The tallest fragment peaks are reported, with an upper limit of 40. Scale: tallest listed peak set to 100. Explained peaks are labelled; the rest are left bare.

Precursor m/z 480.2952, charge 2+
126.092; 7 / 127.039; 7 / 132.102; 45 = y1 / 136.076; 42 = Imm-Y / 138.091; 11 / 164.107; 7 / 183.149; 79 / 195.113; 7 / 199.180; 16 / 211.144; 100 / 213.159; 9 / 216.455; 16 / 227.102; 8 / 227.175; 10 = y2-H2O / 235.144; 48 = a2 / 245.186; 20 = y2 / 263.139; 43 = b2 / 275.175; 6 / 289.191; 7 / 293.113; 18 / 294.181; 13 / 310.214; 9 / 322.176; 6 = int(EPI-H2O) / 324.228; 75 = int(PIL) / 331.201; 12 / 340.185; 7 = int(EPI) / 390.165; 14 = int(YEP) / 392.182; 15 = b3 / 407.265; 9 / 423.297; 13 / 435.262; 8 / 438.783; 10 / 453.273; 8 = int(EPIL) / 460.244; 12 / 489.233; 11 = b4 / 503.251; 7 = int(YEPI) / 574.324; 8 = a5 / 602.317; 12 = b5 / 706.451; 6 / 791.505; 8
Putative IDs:
1. VYEPILIL | 99%
Modifications: none | Elemental formula: C48H78N8O12 | Theoretical neutral mass: 958.5739 Da | Mass error: +2.0 ppm | Intensity explained: 48% | Neutral mass: 958.576 Da | Order not shown by the fragments: V1-Y2

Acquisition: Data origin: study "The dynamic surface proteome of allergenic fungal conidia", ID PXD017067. Sample conditions: organism: Alternaria alternata; material: resting conidia. Digestion protease: trypsin. Acquisition was done on Q Exactive.